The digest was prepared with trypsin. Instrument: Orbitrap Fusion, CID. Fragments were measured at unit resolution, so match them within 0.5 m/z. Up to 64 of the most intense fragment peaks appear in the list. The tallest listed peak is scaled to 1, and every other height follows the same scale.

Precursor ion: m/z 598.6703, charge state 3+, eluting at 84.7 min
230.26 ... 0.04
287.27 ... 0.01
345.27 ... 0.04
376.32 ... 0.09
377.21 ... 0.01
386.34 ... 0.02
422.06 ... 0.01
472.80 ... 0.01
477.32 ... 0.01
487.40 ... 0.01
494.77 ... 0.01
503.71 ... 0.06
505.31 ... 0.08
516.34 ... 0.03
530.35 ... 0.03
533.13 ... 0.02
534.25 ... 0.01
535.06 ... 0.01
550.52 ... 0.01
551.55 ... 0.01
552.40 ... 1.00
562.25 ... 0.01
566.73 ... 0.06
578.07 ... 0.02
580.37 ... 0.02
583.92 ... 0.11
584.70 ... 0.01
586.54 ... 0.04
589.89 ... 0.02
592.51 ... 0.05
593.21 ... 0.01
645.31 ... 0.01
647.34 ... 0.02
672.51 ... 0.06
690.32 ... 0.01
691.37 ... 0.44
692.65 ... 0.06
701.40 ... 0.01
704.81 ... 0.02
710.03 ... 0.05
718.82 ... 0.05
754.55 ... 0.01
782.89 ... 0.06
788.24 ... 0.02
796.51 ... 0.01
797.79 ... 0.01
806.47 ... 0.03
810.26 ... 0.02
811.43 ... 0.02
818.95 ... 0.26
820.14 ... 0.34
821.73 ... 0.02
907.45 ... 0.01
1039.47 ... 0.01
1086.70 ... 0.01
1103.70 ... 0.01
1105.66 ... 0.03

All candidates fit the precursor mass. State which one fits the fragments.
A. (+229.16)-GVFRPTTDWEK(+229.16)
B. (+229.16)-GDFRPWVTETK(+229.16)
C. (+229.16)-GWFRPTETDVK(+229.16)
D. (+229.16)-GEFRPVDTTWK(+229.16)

A, sequence (+229.16)-GVFRPTTDWEK(+229.16). Matched b and y fragment ions: 17 for A, 7 for B, 11 for C and 7 for D.

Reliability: very high
Fragment annotation:
552.40 b8^2+
691.37 y3
376.32 y1
672.51 b4-NH3
710.03 b10^2+
345.27 b4^2+
1105.66 y7
806.47 y4
704.81 y9^2+
907.45 y5
377.21 y1 13C